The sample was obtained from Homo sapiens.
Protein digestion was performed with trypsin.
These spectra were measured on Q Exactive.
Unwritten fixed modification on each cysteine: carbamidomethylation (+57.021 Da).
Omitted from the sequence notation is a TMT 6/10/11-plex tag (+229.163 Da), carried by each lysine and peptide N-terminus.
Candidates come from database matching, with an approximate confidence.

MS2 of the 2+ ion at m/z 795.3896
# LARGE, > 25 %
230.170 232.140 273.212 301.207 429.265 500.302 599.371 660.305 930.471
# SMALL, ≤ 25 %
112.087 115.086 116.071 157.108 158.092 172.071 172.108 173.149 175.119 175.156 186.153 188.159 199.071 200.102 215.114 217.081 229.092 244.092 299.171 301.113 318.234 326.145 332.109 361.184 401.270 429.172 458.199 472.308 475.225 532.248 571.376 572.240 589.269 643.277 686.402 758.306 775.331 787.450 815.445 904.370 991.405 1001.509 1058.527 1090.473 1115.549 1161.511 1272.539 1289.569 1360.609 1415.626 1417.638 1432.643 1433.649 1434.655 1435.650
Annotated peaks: y1 = 175.119; y2 = 232.140; y3 = 361.184; y4 = 475.225; y5 = 532.248; y6 = 589.269; y7 = 660.305; y8 = 775.331; y9 = 904.370; y10 = 991.405; y11 = 1090.473; y12 = 1161.511; y13 = 1289.569; b1 = 301.207; b2 = 429.265; b3 = 500.302; b4 = 599.371; b5 = 686.402; b6 = 815.445; b7 = 930.471; b8 = 1001.509; b9 = 1058.527; b10 = 1115.549; y1-H2O = 157.108; y1-NH3 = 158.092; y2-NH3 = 215.114; y4-NH3 = 458.199; y6-NH3 = 572.240; y7-NH3 = 643.277; y8-NH3 = 758.306; y13-NH3 = 1272.539; a1 = 273.212; a2 = 401.270; a3 = 472.308; a4 = 571.376; a6 = 787.450; int(GN) = 172.071; int(QA-CO) = 172.108; int(SE-H2O) = 199.071; int(QA) = 200.102; int(SE) = 217.081; int(GGN) = 229.092; int(NE) = 244.092; int(QAV) = 299.171; int(GNE) = 301.113; int(SED) = 332.109; imm R-NH3 = 112.087; tag ion = 230.170
Ranked matches:
1. AQAVSEDAGGNEGR 0.99
PTMs: only the fixed ones
Molecular formula: C60[13C]4H105N20[15N]O26
Calculated monoisotopic mass: 1588.7644 Da
Mass error: +0.1 ppm
Intensity explained: 86%
Bonds covered: 13 of 13
Taxon: Homo sapiens
Observed mass: 1588.765 Da